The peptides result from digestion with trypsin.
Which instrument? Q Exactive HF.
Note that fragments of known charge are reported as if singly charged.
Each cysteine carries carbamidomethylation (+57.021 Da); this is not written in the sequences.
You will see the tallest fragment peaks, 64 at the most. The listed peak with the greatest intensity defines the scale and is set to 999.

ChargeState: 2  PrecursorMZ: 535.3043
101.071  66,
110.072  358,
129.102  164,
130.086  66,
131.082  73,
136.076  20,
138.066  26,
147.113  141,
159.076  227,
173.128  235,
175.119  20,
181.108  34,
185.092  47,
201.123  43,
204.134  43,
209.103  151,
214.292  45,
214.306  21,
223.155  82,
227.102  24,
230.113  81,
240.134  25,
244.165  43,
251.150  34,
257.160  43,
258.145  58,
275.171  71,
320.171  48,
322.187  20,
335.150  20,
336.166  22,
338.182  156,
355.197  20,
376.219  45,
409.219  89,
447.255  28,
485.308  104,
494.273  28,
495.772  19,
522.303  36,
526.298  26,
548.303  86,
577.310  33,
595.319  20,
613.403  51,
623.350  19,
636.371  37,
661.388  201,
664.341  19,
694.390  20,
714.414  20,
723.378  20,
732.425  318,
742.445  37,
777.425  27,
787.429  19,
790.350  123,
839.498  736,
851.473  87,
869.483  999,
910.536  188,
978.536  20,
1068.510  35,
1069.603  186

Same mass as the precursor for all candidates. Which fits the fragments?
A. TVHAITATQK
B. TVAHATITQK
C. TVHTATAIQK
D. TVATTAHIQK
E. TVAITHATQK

Answer: A
Number of matched b and y ions: 14 for A, 8 for B, 6 for C, 4 for D and 8 for E.

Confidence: 0.99
Fragment annotation: 147.11 -> y1, 275.17 -> y2, 376.22 -> y3, 447.26 -> y4, 548.30 -> y5, 661.39 -> y6, 732.43 -> y7, 869.48 -> y8, 201.12 -> b2, 338.18 -> b3, 409.22 -> b4, 522.30 -> b5, 623.35 -> b6, 694.39 -> b7, 129.10 -> y1-H2O, 130.09 -> y1-NH3, 257.16 -> y2-H2O, 258.15 -> y2-NH3, 714.41 -> y7-H2O, 851.47 -> y8-H2O, 320.17 -> b3-H2O, 777.43 -> b8-H2O, 173.13 -> a2, 526.30 -> prec-H2O^2, 1069.60 -> prec, 181.11 -> internal HA-CO, 209.10 -> internal HA, 230.11 -> internal TQ, 322.19 -> internal HAI, 101.07 -> imm Q, 110.07 -> imm H